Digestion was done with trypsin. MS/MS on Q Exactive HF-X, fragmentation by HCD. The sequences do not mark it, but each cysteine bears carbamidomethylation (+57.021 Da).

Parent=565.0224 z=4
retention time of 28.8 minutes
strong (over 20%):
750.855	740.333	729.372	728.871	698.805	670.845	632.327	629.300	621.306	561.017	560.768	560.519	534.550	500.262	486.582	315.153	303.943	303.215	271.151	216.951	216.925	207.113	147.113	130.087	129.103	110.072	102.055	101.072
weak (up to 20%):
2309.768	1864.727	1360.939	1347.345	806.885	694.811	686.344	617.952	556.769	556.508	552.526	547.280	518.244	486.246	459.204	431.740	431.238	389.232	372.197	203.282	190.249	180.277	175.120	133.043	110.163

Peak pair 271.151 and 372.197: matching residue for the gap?
gap=101.046; residue=threonine (T); residue mass=101.048

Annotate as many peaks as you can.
[(147.113, "y1"), (632.327, "y5"), (431.238, "y7²⁺"), (621.306, "y10²⁺"), (670.845, "y11²⁺"), (750.855, "y12²⁺"), (271.151, "b2"), (372.197, "b3"), (500.262, "b4"), (629.300, "b5"), (315.153, "b5²⁺"), (459.204, "b7²⁺"), (698.805, "b11²⁺"), (129.103, "y1-H2O"), (130.087, "y1-NH3"), (740.333, "b6-NH3"), (560.519, "precursor-H2O⁴⁺"), (560.768, "precursor-NH3⁴⁺"), (101.072, "immonium Q"), (102.055, "immonium E"), (110.072, "immonium H"), (133.043, "immonium C(cam)"), (561.017, "precursor-NH3⁴⁺ iso1")]

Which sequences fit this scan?
1) NRTQEQCVHNETKNELEK (near certain, 99%)

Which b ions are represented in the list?
b2, b3, b4, b5, b7 and b11.